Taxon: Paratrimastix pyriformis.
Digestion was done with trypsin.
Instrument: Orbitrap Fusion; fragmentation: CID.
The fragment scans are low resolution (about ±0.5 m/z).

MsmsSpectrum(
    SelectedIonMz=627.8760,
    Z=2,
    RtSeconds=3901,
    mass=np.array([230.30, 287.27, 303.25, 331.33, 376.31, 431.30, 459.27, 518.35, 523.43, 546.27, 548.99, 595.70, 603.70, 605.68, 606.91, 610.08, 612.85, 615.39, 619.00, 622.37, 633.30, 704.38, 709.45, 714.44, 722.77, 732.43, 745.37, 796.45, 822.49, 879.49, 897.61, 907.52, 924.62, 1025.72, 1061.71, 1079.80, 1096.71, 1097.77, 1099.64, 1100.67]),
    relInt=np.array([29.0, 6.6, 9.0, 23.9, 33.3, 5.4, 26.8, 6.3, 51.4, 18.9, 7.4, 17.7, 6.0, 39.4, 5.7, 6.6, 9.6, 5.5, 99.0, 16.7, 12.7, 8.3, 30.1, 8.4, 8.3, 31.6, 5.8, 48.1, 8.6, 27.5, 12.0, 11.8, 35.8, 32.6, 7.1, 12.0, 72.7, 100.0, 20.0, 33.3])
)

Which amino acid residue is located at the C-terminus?
Residue: lysine (K).

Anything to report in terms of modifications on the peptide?
Yes, specifically a TMT 6/10/11-plex tag on the N-terminus and a TMT 6/10/11-plex tag on K7.

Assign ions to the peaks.
376.31 y1 +K[+229.1629] | 523.43 y2 +F | 622.37 y3 +V | 709.45 y4 +S | 796.45 y5 +S | 924.62 y6 +Q | 331.33 b1 +[+229.1629]-T | 459.27 b2 +Q | 546.27 b3 +S | 633.30 b4 +S | 732.43 b5 +V | 879.49 b6 +F | 907.52 y6-NH3 | 615.39 b4-H2O | 714.44 b5-H2O | 303.25 a1 | 431.30 a2 | 518.35 a3 | 704.38 a5 | 619.00 parent-H2O^2

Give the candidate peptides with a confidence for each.
[+229.1629]-TQSSVFK[+229.1629]
Estimated confidence: very high, 99%
Other contenders: nothing close

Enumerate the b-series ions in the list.
b1, b2, b3, b4, b5 and b6.